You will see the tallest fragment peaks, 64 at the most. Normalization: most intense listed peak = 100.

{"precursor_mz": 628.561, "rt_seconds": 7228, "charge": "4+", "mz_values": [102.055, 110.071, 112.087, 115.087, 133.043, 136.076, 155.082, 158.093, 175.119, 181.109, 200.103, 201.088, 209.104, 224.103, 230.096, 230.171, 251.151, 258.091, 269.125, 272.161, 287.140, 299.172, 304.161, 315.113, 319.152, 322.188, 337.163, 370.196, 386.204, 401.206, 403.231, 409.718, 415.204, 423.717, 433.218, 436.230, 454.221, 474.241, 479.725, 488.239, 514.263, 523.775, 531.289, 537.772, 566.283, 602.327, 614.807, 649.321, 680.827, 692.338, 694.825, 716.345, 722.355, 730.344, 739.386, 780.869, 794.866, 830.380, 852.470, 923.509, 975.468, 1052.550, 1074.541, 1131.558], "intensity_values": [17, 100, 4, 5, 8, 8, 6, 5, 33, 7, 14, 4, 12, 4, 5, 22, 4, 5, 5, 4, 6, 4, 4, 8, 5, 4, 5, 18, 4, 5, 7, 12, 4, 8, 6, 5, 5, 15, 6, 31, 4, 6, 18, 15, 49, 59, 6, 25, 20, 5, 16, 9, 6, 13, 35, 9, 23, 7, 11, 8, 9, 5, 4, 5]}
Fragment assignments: 110.07 = imm. H, 602.33 = y5, 566.28 = b7^2, 739.39 = y6, 175.12 = y1, 488.24 = b5^2, 794.87 = b11^2, 230.17 = cleaved tag, 370.20 = y6^2, 531.29 = y4, 102.06 = imm. E, 694.83 = b9^2, 537.77 = b6^2, 200.10 = internal-AQ, 730.34 = b10^2, 209.10 = internal-HA, 852.47 = y7, 975.47 = b5, 423.72 = b4^2, 923.51 = y8, 133.04 = imm. C(cam), 136.08 = imm. Y, 315.11 = internal-GPC(cam), 830.38 = b12^2, 403.23 = y3, 181.11 = internal-HA-28, 155.08 = internal-GP, 479.73 = b5-17^2, 722.36 = y6-17, 614.81 = b8^2, 258.09 = internal-PC(cam), 692.34 = b3-17, 337.16 = internal-HAQ, 1131.56 = b7, 230.10 = internal-PC(cam)-28, 1052.55 = y9, 158.09 = y1-17, 436.23 = internal-HAQV, 322.19 = internal-ALH, 251.15 = internal-LH, 112.09 = imm. R-17, 386.20 = y3-17, 415.20 = b4-17^2, 201.09 = internal-AE, 1074.54 = b6, 304.16 = y2, 299.17 = internal-AQV, 514.26 = y4-17
Peptide matches:
#1 (tmt)-RYC(cam)HEVGPC(cam)AEALHAQVER	firm, 99%
Modifications: a TMT 6/10/11-plex tag on the N-terminus, carbamidomethylation on C3 and carbamidomethylation on C9
Chemical formula: C103[13C]4H168N33[15N]O32S2
Calculated monoisotopic mass: 2510.2110 Da
Stretches of unproven order: R1-H4

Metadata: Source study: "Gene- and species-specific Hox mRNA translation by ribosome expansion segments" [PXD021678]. The sample was taken from Mus musculus. The study asks how a stem-loop in the 5' UTR of mouse Hoxa9 mRNA recruits ribosomes through rRNA expansion segment ES9S. RNA-protein complexes were pulled down with 4xS1m-aptamer fusion RNAs (Hoxa9 elements P3 and P4 in C3H/10T1/2 cell lysate; Hoxa9 IRES180 and an unrelated viral IRES in E11.5 embryo lysate) against an aptamer-only control, and quantified by TMT 6plex. The sample: strain: C3H/10T1/2; material: cell lysate; extract: 4xS1m aptamer RNA pulldown, RNase A eluate. Proteolysis was carried out with trypsin. Recorded with HCD fragmentation (instrument: LTQ Orbitrap Elite).